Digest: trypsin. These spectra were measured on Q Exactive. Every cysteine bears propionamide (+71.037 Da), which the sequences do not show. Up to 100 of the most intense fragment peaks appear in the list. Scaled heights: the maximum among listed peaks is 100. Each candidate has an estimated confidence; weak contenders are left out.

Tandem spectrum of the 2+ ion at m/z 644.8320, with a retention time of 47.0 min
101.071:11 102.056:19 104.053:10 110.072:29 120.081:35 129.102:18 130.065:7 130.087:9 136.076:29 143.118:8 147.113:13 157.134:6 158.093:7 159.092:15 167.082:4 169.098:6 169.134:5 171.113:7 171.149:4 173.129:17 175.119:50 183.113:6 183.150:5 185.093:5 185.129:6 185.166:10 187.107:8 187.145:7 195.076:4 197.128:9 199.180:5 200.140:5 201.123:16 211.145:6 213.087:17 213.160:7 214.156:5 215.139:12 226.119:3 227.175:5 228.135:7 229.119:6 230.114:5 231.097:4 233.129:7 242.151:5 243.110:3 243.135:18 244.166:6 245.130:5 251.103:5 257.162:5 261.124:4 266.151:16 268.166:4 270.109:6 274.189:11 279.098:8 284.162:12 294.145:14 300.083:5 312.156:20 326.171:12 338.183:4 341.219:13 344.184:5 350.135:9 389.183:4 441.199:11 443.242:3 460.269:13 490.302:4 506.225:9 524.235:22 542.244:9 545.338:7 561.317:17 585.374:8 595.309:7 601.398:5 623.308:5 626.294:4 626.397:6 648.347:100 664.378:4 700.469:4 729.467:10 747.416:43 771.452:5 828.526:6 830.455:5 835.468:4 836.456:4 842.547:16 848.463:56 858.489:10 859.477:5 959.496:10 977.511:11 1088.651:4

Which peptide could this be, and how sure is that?
#1 [Gln->pyro-Glu]-QSLETVSTWVR [99%]

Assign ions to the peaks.
648.35	y5+
848.46	y7+
175.12	y1+
747.42	y6+
524.24	b5-H2O+
312.16	b3+
102.06	immonium E
561.32	y4+
159.09	immonium W
294.15	b3-H2O+
460.27	y3+
326.17	int. LET-H2O
284.16	a3+
101.07	immonium Q
441.20	b4+
274.19	y2+
977.51	y8+
959.50	y8-H2O+
542.24	b5+
158.09	y1-NH3+
344.18	int. LET
257.16	y2-NH3+
623.31	b6-H2O+
830.46	y7-H2O+
443.24	y3-NH3+

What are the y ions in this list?
y1, y2, y3, y4, y5, y6, y7 and y8.

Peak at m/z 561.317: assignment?
The ion observed at m/z 561.317 is y4+. It represents the last 4 residues (TWVR), charge 1+.